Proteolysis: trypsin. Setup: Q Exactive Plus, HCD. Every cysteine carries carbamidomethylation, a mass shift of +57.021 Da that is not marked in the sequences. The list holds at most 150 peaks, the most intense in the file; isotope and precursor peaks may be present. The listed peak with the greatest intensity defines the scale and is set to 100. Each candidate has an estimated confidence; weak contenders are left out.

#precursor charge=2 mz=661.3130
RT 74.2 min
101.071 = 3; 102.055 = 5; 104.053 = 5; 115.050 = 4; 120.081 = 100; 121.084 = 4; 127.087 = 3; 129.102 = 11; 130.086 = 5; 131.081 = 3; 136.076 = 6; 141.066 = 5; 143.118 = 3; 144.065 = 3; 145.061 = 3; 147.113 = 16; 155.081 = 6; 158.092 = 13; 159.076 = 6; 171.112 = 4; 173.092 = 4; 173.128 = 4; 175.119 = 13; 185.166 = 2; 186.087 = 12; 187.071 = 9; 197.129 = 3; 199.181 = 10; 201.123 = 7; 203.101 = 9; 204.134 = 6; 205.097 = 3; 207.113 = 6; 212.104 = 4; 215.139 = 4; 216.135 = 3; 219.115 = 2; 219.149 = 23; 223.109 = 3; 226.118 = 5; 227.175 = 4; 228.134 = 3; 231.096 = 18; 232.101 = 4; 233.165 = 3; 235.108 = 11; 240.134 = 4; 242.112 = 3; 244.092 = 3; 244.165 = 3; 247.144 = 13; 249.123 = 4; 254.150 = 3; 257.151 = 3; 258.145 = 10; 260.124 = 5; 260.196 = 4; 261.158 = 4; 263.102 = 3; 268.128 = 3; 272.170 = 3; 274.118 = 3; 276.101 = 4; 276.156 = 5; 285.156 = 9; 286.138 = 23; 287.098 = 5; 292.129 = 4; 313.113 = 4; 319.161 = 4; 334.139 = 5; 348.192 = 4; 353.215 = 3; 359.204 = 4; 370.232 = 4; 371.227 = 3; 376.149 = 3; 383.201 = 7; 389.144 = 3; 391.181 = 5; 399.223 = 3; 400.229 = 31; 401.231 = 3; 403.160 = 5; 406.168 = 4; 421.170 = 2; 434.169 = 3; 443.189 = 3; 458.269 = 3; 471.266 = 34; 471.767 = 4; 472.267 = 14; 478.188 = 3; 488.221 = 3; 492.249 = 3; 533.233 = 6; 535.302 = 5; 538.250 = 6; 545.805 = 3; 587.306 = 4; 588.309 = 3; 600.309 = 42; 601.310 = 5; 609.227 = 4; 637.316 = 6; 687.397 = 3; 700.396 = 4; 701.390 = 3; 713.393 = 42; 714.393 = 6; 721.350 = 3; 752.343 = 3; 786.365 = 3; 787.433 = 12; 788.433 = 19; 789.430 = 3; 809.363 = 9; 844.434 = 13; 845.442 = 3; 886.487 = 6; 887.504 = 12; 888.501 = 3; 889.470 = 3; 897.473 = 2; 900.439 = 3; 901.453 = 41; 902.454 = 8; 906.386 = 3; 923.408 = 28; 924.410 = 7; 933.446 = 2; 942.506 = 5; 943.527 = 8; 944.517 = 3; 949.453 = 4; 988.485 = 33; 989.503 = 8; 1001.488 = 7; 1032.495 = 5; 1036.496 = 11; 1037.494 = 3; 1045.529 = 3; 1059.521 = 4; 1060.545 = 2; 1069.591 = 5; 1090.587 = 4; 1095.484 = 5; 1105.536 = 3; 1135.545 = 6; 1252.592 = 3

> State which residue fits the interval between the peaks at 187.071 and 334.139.
The interval measures 147.068 and matches phenylalanine (F), residue mass 147.068.

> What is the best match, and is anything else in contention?
ADFSGMLEAPGAR
P(correct): 0.99

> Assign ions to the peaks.
m/z 175.119: y1
m/z 400.229: y4
m/z 471.266: y5
m/z 600.309: y6
m/z 713.393: y7
m/z 844.434: y8
m/z 901.453: y9
m/z 988.485: y10
m/z 1135.545: y11
m/z 187.071: b2
m/z 334.139: b3
m/z 421.170: b4
m/z 478.188: b5
m/z 609.227: b6
m/z 158.092: y1-17
m/z 383.201: y4-17
m/z 348.192: y7-18(2+)
m/z 403.160: b4-18
m/z 159.076: a2
m/z 127.087: internal PG-28
m/z 145.061: internal SG
m/z 155.081: internal PG
m/z 207.113: internal FS-28
m/z 226.118: internal APG
m/z 235.108: internal FS
m/z 263.102: internal DF
m/z 274.118: internal FSG-18
m/z 276.101: internal SGM
m/z 292.129: internal FSG
m/z 102.055: E immonium
m/z 104.053: M immonium
m/z 120.081: F immonium
m/z 121.084: F immonium iso1
m/z 401.231: y4 iso1
m/z 472.267: y5 iso1
m/z 601.310: y6 iso1
m/z 714.393: y7 iso1
m/z 845.442: y8 iso1
m/z 902.454: y9 iso1

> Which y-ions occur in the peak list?
y1, y4, y5, y6, y7, y8, y9, y10 and y11.

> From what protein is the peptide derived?
Serpin domain-containing protein (AXG93_4003s1110, A0A176W913), residues 348 to 360.

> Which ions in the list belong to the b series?
b2, b3, b4, b5 and b6.

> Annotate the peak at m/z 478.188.
m/z 478.188 is b5: the first 5 residues (ADFSG), charge 1+.